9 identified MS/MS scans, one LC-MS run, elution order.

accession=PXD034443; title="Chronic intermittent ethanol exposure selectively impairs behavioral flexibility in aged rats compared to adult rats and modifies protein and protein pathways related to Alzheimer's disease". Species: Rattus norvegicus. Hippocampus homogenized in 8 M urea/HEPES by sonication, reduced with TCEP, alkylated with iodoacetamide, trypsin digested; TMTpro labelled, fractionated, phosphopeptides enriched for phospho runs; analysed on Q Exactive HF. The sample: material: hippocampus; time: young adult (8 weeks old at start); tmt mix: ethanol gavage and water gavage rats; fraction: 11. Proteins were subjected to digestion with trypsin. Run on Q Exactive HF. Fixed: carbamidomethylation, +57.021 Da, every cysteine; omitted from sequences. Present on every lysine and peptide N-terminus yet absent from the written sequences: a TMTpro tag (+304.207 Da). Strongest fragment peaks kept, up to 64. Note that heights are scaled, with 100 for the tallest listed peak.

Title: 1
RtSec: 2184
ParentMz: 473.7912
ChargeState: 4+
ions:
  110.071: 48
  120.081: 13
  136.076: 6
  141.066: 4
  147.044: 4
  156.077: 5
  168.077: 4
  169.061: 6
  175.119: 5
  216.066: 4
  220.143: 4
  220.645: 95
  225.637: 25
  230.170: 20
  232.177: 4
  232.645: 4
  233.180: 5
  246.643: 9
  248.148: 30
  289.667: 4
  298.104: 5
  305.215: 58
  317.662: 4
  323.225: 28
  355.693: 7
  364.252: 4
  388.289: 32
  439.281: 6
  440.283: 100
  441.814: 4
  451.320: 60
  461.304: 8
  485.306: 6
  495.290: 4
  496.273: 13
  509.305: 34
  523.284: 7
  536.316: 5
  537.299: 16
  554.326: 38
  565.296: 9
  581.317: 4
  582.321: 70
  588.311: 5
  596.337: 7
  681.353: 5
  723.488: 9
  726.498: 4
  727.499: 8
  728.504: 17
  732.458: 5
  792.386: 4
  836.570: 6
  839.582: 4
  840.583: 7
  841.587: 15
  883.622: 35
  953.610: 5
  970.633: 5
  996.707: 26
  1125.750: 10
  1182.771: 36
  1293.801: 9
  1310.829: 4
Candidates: {"NYQGELKK": "99%"}
Elemental formula: C67[13C]21H145N15[15N]6O23; Organism: Rattus norvegicus
Peak labels: 451.320 = y1, 883.622 = y2, 996.707 = y3, 1125.750 = y4, 1182.771 = y5, 1310.829 = y6, 582.321 = b2, 1293.801 = y6-NH3, 565.296 = b2-NH3, 554.326 = a2, 732.458 = internal GELK, 136.076 = Imm-Y, 305.215 = whole tag

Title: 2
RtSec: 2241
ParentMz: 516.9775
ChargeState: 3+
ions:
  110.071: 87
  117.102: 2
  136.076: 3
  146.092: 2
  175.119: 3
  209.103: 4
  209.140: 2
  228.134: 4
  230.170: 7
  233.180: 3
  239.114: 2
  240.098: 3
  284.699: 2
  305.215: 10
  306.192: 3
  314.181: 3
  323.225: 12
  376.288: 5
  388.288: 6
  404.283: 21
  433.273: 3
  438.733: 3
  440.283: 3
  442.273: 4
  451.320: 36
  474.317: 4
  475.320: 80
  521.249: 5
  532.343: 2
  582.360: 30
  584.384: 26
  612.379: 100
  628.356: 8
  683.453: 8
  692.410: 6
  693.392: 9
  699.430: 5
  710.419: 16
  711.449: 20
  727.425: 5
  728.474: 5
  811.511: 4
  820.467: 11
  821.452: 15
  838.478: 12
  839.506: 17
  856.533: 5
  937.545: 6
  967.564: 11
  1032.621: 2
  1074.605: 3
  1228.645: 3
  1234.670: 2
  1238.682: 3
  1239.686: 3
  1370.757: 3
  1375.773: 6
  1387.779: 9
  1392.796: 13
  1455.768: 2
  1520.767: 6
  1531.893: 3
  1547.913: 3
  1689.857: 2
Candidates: {"VAHVQQMK": "99%"}
Elemental formula: C56[13C]14H119N15[15N]4O17S; Organism: Rattus norvegicus
Peak labels: 451.320 = y1, 582.360 = y2, 710.419 = y3, 838.478 = y4, 937.545 = y5, 1074.605 = y6, 404.283 = b1, 475.320 = b2, 612.379 = b3, 711.449 = b4, 839.506 = b5, 967.564 = b6, 692.410 = y3-H2O, 693.392 = y3-NH3, 820.467 = y4-H2O, 821.452 = y4-NH3, 376.288 = a1, 584.384 = a3, 683.453 = a4, 811.511 = a5, 209.103 = internal AH, 228.134 = internal VQ, 110.071 = Imm-H, 305.215 = whole tag

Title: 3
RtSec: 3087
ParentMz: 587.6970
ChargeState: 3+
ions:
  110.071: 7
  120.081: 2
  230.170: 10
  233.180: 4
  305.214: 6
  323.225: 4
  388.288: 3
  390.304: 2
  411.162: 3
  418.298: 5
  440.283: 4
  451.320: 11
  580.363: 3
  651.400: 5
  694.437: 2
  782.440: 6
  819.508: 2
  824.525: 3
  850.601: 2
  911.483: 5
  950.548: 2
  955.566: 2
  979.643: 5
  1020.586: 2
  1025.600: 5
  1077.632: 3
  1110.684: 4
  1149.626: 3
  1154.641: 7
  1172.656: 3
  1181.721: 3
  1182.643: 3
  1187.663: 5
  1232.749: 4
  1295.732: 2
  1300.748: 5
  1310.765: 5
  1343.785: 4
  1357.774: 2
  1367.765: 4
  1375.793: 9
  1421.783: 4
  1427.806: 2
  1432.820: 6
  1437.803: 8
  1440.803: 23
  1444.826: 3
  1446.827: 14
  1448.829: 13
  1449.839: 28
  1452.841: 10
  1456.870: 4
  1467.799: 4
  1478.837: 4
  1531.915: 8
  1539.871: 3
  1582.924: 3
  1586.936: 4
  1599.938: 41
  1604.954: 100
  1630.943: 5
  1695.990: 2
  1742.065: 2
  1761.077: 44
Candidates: {"LKEMAEK": "90%"}
Elemental formula: C60[13C]21H140N12[15N]6O21S
Peak labels: 451.320 = y1, 580.363 = y2, 651.400 = y3, 782.440 = y4, 911.483 = y5, 1343.785 = y6, 418.298 = b1, 850.601 = b2, 979.643 = b3, 1110.684 = b4, 1181.721 = b5, 1310.765 = b6, 390.304 = a1, 1761.077 = precursor, 305.214 = whole tag

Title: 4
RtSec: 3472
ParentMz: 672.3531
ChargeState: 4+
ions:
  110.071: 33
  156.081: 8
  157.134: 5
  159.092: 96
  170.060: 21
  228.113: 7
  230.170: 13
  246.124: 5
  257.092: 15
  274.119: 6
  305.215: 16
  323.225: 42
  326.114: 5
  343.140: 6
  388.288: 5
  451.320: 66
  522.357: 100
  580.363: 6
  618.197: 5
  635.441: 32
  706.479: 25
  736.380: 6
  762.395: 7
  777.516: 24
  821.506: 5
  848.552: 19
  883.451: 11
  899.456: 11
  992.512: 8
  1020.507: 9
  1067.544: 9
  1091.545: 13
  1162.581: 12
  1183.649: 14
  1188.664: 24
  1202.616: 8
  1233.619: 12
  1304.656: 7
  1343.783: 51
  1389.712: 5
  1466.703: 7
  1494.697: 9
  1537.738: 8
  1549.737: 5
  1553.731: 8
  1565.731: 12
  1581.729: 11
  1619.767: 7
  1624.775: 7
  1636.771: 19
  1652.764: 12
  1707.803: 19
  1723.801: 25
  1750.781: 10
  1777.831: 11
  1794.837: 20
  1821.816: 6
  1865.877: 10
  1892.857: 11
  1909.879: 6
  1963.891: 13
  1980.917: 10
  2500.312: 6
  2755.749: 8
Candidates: {"WSSCNIFSTQDHAAAAIAK": "90%"}
Elemental formula: C106[13C]14H186N28[15N]4O35S; Organism: Rattus norvegicus
Peak labels: 451.320 = y1, 522.357 = y2, 635.441 = y3, 706.479 = y4, 777.516 = y5, 848.552 = y6, 1909.879 = b14, 1980.917 = b15, 1750.781 = b12-NH3, 1821.816 = b13-NH3, 1892.857 = b14-NH3, 1963.891 = b15-NH3, 110.071 = Imm-H, 159.092 = Imm-W, 305.215 = whole tag

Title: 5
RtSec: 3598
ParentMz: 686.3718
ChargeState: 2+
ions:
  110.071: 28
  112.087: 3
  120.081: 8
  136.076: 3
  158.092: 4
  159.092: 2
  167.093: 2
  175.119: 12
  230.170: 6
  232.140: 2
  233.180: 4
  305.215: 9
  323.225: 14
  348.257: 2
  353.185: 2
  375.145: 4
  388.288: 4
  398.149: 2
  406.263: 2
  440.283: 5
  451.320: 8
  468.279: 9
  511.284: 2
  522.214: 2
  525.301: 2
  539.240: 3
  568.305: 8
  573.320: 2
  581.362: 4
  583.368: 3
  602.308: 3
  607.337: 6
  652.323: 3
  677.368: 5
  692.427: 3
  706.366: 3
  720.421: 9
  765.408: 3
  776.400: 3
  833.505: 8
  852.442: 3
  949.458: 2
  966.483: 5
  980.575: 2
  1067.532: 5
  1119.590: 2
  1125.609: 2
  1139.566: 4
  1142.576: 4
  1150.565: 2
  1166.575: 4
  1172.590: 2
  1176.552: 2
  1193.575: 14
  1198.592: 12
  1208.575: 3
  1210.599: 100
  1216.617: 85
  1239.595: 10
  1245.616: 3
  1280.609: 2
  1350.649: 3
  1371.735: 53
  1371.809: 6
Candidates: {"TNSILFCGR": "99%"}
Elemental formula: C53[13C]7H99N15[15N]2O17S
Peak labels: 175.119 = y1, 232.140 = y2, 539.240 = y4, 652.323 = y5, 765.408 = y6, 852.442 = y7, 966.483 = y8, 406.263 = b1, 607.337 = b3, 720.421 = b4, 833.505 = b5, 980.575 = b6, 158.092 = y1-NH3, 375.145 = y3-NH3, 522.214 = y4-NH3, 949.458 = y8-NH3, 692.427 = a4, 677.368 = precursor-H2O++, 1371.735 = precursor, 112.087 = Imm-R-NH3, 120.081 = Imm-F, 305.215 = whole tag

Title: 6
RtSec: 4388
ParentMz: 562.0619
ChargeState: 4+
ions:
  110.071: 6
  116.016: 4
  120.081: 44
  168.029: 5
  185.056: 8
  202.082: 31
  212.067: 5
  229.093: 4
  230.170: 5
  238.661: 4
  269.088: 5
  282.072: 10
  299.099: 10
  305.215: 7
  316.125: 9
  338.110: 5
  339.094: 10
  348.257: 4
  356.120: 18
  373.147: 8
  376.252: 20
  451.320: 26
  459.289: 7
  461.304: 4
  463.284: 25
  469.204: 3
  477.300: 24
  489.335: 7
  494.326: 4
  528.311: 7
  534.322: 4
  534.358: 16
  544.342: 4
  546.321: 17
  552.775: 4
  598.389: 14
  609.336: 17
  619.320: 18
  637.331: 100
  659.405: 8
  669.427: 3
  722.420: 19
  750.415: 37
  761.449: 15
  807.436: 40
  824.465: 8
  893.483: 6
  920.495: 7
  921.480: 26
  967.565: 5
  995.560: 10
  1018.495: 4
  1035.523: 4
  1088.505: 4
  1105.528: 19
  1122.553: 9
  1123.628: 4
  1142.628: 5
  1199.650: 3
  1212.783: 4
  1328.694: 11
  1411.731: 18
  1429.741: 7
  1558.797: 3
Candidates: {"QTLNPHFGETFAFK": "99%"}
Elemental formula: C93[13C]14H159N21[15N]4O27; Organism: Rattus norvegicus
Peak labels: 451.320 = y1, 598.389 = y2, 669.427 = y3, 534.322 = b2, 761.449 = b4, 995.560 = b6, 1142.628 = b7, 1199.650 = b8, 1328.694 = b9, 1429.741 = b10, 1411.731 = b10-H2O, 1558.797 = b11-H2O, 967.565 = a6, 110.071 = Imm-H, 120.081 = Imm-F, 305.215 = whole tag

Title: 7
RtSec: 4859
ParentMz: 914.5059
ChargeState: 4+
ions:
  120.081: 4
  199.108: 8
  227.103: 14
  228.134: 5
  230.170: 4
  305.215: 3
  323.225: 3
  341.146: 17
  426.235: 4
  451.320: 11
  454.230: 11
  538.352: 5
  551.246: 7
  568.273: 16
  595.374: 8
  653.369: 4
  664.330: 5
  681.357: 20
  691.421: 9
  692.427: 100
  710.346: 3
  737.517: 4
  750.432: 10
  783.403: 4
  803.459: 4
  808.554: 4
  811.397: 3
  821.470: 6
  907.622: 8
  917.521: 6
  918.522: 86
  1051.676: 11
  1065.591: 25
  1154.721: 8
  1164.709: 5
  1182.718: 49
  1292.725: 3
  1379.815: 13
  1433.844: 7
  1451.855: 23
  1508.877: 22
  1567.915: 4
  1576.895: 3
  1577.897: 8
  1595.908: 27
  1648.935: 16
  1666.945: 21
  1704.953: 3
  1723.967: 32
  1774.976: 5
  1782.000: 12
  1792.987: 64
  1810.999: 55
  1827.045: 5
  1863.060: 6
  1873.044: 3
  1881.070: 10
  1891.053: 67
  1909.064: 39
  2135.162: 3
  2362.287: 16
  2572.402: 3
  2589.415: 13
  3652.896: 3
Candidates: {"KAVGSMPTAGSAGSVPENLNLFPEPGSK": "99%"}
Elemental formula: C143[13C]21H267N35[15N]6O49S; Organism: Rattus norvegicus
Peak labels: 451.320 = y1, 538.352 = y2, 595.374 = y3, 692.427 = y4, 821.470 = y5, 918.522 = y6, 1065.591 = y7, 1292.725 = y9, 737.517 = b1, 808.554 = b2, 907.622 = b3, 1051.676 = b5, 1182.718 = b6, 1451.855 = b9, 1508.877 = b10, 1595.908 = b11, 1666.945 = b12, 1723.967 = b13, 1810.999 = b14, 803.459 = y5-H2O, 1164.709 = b6-H2O, 1433.844 = b9-H2O, 1577.897 = b11-H2O, 1648.935 = b12-H2O, 1792.987 = b14-H2O, 2572.402 = b21-H2O, 1154.721 = a6, 1567.915 = a11, 199.108 = internal PT, 227.103 = internal PE, 228.134 = internal NL, 341.146 = internal PEN, 454.230 = internal PENL, 568.273 = internal PENLN, 681.357 = internal PENLNL, 120.081 = Imm-F, 305.215 = whole tag

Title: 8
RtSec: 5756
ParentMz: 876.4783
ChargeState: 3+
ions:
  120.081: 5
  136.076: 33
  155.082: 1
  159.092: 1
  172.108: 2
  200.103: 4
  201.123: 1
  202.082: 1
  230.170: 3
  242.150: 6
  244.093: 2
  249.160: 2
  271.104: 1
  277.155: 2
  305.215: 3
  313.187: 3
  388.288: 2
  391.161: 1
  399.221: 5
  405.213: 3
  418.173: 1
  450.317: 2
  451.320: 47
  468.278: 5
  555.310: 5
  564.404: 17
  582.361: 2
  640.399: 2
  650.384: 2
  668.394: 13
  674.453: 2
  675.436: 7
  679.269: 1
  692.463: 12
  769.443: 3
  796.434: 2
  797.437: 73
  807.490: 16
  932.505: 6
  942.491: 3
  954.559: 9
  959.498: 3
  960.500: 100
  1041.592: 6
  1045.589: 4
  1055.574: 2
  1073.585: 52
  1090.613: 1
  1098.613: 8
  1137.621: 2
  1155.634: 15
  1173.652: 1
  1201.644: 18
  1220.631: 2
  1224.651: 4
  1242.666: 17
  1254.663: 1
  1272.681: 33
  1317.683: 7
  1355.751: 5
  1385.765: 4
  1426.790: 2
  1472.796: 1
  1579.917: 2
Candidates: {"YSLEYIQALSGGSFDQIK": "99%"}
Elemental formula: C108[13C]14H189N23[15N]4O36; Organism: Rattus norvegicus
Peak labels: 451.320 = y1, 564.404 = y2, 692.463 = y3, 807.490 = y4, 954.559 = y5, 1041.592 = y6, 1098.613 = y7, 1155.634 = y8, 1242.666 = y9, 1355.751 = y10, 1426.790 = y11, 468.278 = b1, 555.310 = b2, 668.394 = b3, 797.437 = b4, 960.500 = b5, 1073.585 = b6, 1201.644 = b7, 1272.681 = b8, 1385.765 = b9, 1472.796 = b10, 674.453 = y3-H2O, 675.436 = y3-NH3, 1137.621 = y8-H2O, 1224.651 = y9-H2O, 650.384 = b3-H2O, 942.491 = b5-H2O, 1055.574 = b6-H2O, 1254.663 = b8-H2O, 640.399 = a3, 769.443 = a4, 932.505 = a5, 1045.589 = a6, 1173.652 = a7, 172.108 = internal QA-CO, 200.103 = internal QA, 201.123 = internal SL, 202.082 = internal SGG, 242.150 = internal IQ, 244.093 = internal DQ, 249.160 = internal YI-CO, 277.155 = internal YI, 313.187 = internal IQA, 391.161 = internal FDQ, 405.213 = internal YIQ, 120.081 = Imm-F, 136.076 = Imm-Y, 305.215 = whole tag

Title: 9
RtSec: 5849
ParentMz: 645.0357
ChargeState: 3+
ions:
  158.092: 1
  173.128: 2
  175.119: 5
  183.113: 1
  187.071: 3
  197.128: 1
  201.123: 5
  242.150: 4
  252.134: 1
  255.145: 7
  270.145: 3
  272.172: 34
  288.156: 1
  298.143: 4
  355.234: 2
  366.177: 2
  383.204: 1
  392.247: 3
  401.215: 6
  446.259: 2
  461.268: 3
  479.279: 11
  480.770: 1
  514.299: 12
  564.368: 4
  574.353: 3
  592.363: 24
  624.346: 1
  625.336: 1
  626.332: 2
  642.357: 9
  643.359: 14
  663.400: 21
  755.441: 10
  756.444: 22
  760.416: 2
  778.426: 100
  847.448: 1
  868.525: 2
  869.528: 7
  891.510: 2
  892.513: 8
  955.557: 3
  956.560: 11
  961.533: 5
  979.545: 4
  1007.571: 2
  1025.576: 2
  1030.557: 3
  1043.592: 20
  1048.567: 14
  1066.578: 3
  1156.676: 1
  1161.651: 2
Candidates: {"SSLADISSLLQIEPR": "99%"}
Elemental formula: C78[13C]7H146N20[15N]2O28; Organism: Rattus norvegicus
Peak labels: 175.119 = y1, 272.172 = y2, 401.215 = y3, 514.299 = y4, 642.357 = y5, 755.441 = y6, 868.525 = y7, 955.557 = y8, 392.247 = b1, 479.279 = b2, 592.363 = b3, 663.400 = b4, 778.426 = b5, 891.510 = b6, 158.092 = y1-NH3, 255.145 = y2-NH3, 383.204 = y3-H2O, 624.346 = y5-H2O, 625.336 = y5-NH3, 461.268 = b2-H2O, 574.353 = b3-H2O, 760.416 = b5-H2O, 564.368 = a3, 173.128 = internal SL-CO, 183.113 = internal SL-H2O, 187.071 = internal AD, 201.123 = internal SL, 242.150 = internal LQ, 270.145 = internal ISS-H2O, 288.156 = internal ISS, 355.234 = internal LLQ